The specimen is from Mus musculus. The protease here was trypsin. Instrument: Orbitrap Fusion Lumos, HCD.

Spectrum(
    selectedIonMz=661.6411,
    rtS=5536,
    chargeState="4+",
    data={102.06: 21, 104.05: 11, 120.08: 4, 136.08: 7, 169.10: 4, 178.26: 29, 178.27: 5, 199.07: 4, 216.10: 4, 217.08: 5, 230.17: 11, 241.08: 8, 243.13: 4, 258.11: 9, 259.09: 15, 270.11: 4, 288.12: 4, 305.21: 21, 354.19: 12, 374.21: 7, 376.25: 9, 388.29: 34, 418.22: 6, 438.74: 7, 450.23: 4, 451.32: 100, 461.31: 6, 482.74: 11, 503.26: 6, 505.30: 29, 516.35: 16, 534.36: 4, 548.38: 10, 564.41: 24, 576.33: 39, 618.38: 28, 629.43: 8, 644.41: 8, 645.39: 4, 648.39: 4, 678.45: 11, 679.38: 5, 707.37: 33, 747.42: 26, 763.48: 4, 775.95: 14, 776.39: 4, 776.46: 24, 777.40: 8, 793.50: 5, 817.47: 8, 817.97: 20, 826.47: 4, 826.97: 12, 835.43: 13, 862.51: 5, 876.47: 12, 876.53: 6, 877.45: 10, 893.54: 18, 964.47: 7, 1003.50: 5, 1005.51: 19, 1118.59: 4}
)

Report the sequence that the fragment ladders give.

A neutral mass of 2642.535 Da follows from the precursor at m/z 661.6411 with charge 4+.

y fragments, read from the C-terminus, starting with one water and one proton (19.018):
y1 451.32: +432.30 = K(+304.21)
y2 564.41: +113.09 = L/I
y3 678.45: +114.04 = N
y5 893.54: +215.09 = possibly N + T, or Q + S
Subtract the last y ion from the whole peptide (MH+): 1750.00 = residues not identified by this step

b series, read from the N-terminus, starting from a proton (1.007):
b1 376.25: +375.24 = A with the terminal +304.21
b2 505.30: +129.05 = E
b3 618.38: +113.08 = L/I
b4 747.42: +129.04 = E
b5 876.47: +129.05 = E
b6 1005.51: +129.04 = E
b7 1118.59: +113.08 = L/I

From b 1118.59, y 893.54 and the neutral mass: 632.42 = residues not identified by this step

These steps get as far as (tmtpro)-AELEEEL<gap 632.42><gap 215.09>NLK(tmtpro), leaving the gaps open. Any L could be I.

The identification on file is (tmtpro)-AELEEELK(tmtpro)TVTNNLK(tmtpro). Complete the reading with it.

The gap of 632.42 is K(tmtpro)TV, calculated 632.418.
The gap of 215.09 is TN, calculated 215.091.
Whole peptide: calculated 2642.531 Da, measured 2642.535.

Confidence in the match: 99%
Explained peaks: y1 451.32, y2 564.41, y3 678.45, y5 893.54, y8++ 763.48, b1 376.25, b2 505.30, b3 618.38, b4 747.42, b5 876.47, b6 1005.51, b7 1118.59, b8++ 775.95, b9++ 826.47, b9-H2O++ 817.47, b9-NH3++ 817.97, int(TN) 216.10, int(EE-H2O) 241.08, int(EL) 243.13, int(EE) 259.09, int(K(tmtpro)T-H2O) 516.35, int(K(tmtpro)T) 534.36, imm(E) 102.06, tag ion 305.21, b8++ iso1 776.46